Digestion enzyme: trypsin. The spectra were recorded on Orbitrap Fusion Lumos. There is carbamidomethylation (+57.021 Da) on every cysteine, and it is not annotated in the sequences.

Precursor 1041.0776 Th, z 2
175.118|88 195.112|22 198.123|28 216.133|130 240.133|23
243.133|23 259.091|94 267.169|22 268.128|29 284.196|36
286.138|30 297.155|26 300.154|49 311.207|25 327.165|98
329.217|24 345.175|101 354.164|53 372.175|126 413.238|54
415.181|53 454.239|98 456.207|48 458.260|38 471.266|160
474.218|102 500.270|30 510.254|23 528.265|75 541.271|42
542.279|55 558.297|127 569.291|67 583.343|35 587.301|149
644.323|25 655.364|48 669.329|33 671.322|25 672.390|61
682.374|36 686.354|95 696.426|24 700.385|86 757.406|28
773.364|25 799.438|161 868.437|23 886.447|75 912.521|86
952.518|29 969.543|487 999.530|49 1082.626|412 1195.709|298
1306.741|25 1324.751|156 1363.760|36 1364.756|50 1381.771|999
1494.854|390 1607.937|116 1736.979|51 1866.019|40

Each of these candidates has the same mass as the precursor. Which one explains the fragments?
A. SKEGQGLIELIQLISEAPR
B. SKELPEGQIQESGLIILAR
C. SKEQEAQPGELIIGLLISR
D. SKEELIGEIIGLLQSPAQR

D
The b and y ion matches total 5 for A, 6 for B, 5 for C and 24 for D.

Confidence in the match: confident, 99%
Labelled peaks:
- 175.12: y1
- 198.12: b2-H2O
- 216.13: b2
- 243.13: int(EL)
- 259.09: int(EE)
- 284.20: int(LIG)
- 297.16: int(PAQ)
- 300.15: int(IGE)
- 327.17: b3-H2O
- 345.18: b3
- 354.16: int(EEL-H2O)
- 372.18: int(EEL)
- 413.24: int(ELIG)
- 454.24: y4-NH3
- 456.21: b4-H2O
- 471.27: y4
- 474.22: b4
- 500.27: b9 2+
- 541.27: y5-NH3
- 558.30: y5
- 569.29: b5-H2O
- 587.30: b5
- 669.33: y6-NH3
- 672.39: a6
- 682.37: b6-H2O
- 686.35: y6
- 700.39: b6
- 757.41: b7
- 799.44: y7
- 868.44: b8-H2O
- 886.45: b8
- 912.52: y8
- 952.52: y9-NH3
- 969.54: y9
- 999.53: b9
- 1082.63: y10
- 1195.71: y11
- 1306.74: y12-H2O
- 1324.75: y12
- 1363.76: y13-H2O
- 1364.76: y13-NH3
- 1381.77: y13
- 1494.85: y14
- 1607.94: y15
- 1736.98: y16
- 1866.02: y17